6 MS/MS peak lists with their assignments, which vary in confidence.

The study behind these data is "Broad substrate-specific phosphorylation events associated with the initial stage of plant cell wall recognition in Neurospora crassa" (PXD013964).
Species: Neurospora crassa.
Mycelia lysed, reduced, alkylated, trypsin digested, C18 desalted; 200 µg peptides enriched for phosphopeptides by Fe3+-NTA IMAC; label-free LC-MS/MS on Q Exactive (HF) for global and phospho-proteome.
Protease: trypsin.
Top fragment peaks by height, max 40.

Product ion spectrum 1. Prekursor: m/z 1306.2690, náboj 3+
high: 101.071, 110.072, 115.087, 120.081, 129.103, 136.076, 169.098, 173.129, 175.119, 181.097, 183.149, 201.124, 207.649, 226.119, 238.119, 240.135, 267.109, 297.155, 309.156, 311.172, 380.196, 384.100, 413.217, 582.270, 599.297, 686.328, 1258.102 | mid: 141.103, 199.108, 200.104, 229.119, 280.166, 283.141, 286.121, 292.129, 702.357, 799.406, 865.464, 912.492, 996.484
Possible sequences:
* AMT[Phospho]PQATGFSQVSQRPMAANESTGSAMSVLLSWHEK with an M+1 precursor - 50%
What each peak is: 413.22 -> y3+, 599.30 -> y4+, 686.33 -> y5+, 799.41 -> y6+, 912.49 -> y7+, 384.10 -> b3+, 129.10 -> y1-H2O+, 286.12 -> b3-H3PO4+, 582.27 -> b6-H3PO4+, 292.13 -> internal GFS, 297.16 -> internal PQA, 101.07 -> imm Q, 110.07 -> imm H, 120.08 -> imm F

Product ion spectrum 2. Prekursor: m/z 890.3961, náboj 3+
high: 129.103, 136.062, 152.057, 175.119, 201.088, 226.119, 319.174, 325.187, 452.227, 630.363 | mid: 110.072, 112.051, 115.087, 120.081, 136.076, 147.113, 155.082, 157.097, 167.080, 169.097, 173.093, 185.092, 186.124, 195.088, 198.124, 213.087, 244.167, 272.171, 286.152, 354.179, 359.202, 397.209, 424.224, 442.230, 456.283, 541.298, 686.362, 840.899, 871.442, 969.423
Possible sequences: no peptide assigned

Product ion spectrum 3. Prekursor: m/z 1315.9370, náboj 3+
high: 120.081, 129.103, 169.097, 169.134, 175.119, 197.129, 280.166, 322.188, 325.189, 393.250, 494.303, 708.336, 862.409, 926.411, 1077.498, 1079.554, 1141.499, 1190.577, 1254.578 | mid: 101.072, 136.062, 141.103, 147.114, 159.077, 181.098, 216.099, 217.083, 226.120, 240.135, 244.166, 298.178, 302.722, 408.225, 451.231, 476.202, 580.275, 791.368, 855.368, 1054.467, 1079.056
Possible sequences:
* SATDTSNFDSEFTSVTPVLT[Phospho]PVQSVLSQAM[Oxidation]QEEFR with an M+1 precursor - 40%
* SATDTSNFDSEFTSVTPVLTPVQS[Phospho]VLSQAM[Oxidation]QEEFR with an M+1 precursor - 25%
* SATDTS[Phospho]NFDSEFTSVTPVLTPVQSVLSQAM[Oxidation]QEEFR with an M+1 precursor - 5%
* SATDTSNFDS[Phospho]EFTSVTPVLTPVQSVLSQAM[Oxidation]QEEFR with an M+1 precursor - 5%
The fragments leave the site open.
What each peak is, taking the likeliest candidate: 175.12 -> y1+, 322.19 -> y2+, 451.23 -> y3+, 226.12 -> y3++, 580.28 -> y4+, 708.34 -> y5+, 855.37 -> y6+, 926.41 -> y7+, 1054.47 -> y8+, 1141.50 -> y9+, 1254.58 -> y10+, 159.08 -> b2+, 476.20 -> b5+, 791.37 -> y6-CH4SO+, 862.41 -> y7-CH4SO+, 1077.50 -> y9-CH4SO+, 1190.58 -> y10-CH4SO+, 1079.06 -> y19-H3PO4++, 280.17 -> internal VTP-H2O, 298.18 -> internal VTP, 325.19 -> internal PVQ, 101.07 -> imm Q, 120.08 -> imm F, 1079.55 -> y19-H3PO4++ 13C

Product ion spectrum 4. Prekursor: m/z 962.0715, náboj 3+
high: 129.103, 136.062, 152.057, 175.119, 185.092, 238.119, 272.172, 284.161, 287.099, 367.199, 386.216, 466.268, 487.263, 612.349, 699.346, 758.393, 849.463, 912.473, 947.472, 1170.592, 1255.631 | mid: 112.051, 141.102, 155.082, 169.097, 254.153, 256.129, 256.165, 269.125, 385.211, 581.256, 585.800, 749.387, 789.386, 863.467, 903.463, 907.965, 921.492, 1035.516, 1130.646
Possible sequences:
* DGNFS[Phospho]DPGTPTTPGAPGT[Phospho]PRTPDTPNR with an M+1 precursor - 35%
* DGNFS[Phospho]DPGTPTTPGAPGTPRT[Phospho]PDTPNR with an M+1 precursor - 35%
* DGNFSDPGT[Phospho]PTTPGAPGT[Phospho]PRTPDTPNR with an M+1 precursor - 5%
* DGNFSDPGT[Phospho]PTTPGAPGTPRT[Phospho]PDTPNR with an M+1 precursor - 5%
The fragments leave the site open.
What each peak is, taking the likeliest candidate: 175.12 -> y1+, 386.22 -> y3+, 487.26 -> y4+, 699.35 -> y6+, 287.10 -> b3+, 758.39 -> y15-H3PO4++, 907.97 -> y18-H3PO4++, 238.12 -> internal PGT-H2O, 256.13 -> internal PGT

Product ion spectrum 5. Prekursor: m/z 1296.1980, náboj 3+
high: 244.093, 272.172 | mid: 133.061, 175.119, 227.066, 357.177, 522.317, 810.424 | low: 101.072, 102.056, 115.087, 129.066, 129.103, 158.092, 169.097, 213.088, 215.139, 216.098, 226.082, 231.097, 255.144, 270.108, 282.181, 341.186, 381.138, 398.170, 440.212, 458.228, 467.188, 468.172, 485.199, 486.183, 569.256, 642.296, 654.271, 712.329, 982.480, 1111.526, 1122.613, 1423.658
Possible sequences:
* DQLTETNLEQVADDS[Phospho]HPPETETAASEAADS[Phospho]WDPR with an M+1 precursor - 15%
* DQLTETNLEQVADDSHPPETETAAS[Phospho]EAADS[Phospho]WDPR with an M+1 precursor - 10%
* DQLTET[Phospho]NLEQVADDSHPPETETAASEAADS[Phospho]WDPR with an M+1 precursor - 10%
* DQLTETNLEQVADDSHPPETET[Phospho]AASEAADS[Phospho]WDPR with an M+1 precursor - 10%
The fragments leave the site open.
What each peak is, taking the likeliest candidate: 175.12 -> y1+, 272.17 -> y2+, 244.09 -> b2+, 357.18 -> b3+, 458.23 -> b4+, 158.09 -> y1-NH3+, 255.14 -> y2-NH3+, 642.30 -> y5-H3PO4+, 226.08 -> b2-H2O+, 227.07 -> b2-NH3+, 440.21 -> b4-H2O+, 569.26 -> b5-H2O+, 216.10 -> a2+, 213.09 -> internal DP, 215.14 -> internal LT, 231.10 -> internal TE, 101.07 -> imm Q, 102.06 -> imm E

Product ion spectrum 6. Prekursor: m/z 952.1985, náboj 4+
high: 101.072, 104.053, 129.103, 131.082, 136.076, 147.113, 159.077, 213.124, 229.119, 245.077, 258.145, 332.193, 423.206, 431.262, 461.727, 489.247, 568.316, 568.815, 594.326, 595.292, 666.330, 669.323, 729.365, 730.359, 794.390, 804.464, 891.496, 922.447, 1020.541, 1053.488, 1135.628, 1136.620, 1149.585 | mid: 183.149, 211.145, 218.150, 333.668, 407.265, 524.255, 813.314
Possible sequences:
* SAVPPPMTAAQQM[Oxidation]PPPQS[Phospho]PEMASGAVEESPLYVNAK with an M+2 precursor - 25%
* SAVPPPMTAAQQMPPPQS[Phospho]PEM[Oxidation]ASGAVEESPLYVNAK with an M+2 precursor - 25%
* SAVPPPM[Oxidation]TAAQQMPPPQS[Phospho]PEMASGAVEESPLYVNAK with an M+2 precursor - 25%
* SAVPPPMT[Phospho]AAQQM[Oxidation]PPPQSPEMASGAVEESPLYVNAK with an M+2 precursor - 5%
The fragments leave the site open.
Protein: Transcriptional activator HAP2 (NCU03033, Q7SGY4)
Protein's organism: Neurospora crassa
What each peak is, taking the likeliest candidate: 147.11 -> y1+, 218.15 -> y2+, 332.19 -> y3+, 431.26 -> y4+, 594.33 -> y5+, 804.46 -> y7+, 891.50 -> y8+, 1020.54 -> y9+, 1149.59 -> y10+, 159.08 -> b2+, 258.15 -> b3+, 129.10 -> y1-H2O+, 131.08 -> a2+, 183.15 -> internal PL-CO, 211.15 -> internal PL, 229.12 -> internal VE, 423.21 -> internal PPPM, 524.26 -> internal PPPMT, 595.29 -> internal PPPMTA, 101.07 -> imm Q, 104.05 -> imm M, 136.08 -> imm Y